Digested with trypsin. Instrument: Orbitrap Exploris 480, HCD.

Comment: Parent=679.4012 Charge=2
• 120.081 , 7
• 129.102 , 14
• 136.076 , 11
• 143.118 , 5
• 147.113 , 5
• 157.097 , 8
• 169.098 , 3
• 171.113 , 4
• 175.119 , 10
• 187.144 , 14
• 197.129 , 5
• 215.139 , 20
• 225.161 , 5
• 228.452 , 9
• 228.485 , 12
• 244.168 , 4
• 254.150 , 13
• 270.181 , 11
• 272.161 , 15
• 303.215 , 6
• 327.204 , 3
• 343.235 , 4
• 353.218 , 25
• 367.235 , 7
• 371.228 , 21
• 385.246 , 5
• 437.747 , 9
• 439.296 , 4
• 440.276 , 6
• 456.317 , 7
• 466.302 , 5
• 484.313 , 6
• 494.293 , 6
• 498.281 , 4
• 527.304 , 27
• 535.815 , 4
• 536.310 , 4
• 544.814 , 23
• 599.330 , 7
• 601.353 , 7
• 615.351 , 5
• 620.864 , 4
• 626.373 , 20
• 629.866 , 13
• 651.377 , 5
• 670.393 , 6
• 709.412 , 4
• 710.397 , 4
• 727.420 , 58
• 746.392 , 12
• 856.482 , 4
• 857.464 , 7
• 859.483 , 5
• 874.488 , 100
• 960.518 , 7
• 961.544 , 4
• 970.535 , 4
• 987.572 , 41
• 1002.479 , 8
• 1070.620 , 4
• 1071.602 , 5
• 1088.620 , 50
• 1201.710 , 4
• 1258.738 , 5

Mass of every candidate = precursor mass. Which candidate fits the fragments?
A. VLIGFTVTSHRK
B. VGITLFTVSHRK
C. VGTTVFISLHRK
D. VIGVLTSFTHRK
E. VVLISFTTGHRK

Answer: B

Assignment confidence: 99%
Assignments: [(147.113, "y1+"), (303.215, "y2+"), (440.276, "y3+"), (527.304, "y4+"), (626.373, "y5+"), (727.420, "y6+"), (874.488, "y7+"), (437.747, "y7++"), (987.572, "y8+"), (494.293, "y8++"), (1088.620, "y9+"), (544.814, "y9++"), (1201.710, "y10+"), (601.353, "y10++"), (629.866, "y11++"), (157.097, "b2+"), (270.181, "b3+"), (371.228, "b4+"), (484.313, "b5+"), (709.412, "y6-H2O+"), (710.397, "y6-NH3+"), (856.482, "y7-H2O+"), (857.464, "y7-NH3+"), (1070.620, "y9-H2O+"), (1071.602, "y9-NH3+"), (620.864, "y11-H2O++"), (353.218, "b4-H2O+"), (466.302, "b5-H2O+"), (129.102, "a2+"), (343.235, "a4+"), (456.317, "a5+"), (670.393, "p-H2O++"), (143.118, "int. GI-CO"), (171.113, "int. GI"), (187.144, "int. IT-CO"), (197.129, "int. IT-H2O"), (215.139, "int. IT"), (254.150, "int. GIT-H2O"), (272.161, "int. GIT"), (385.246, "int. GITL"), (120.081, "imm(F)")]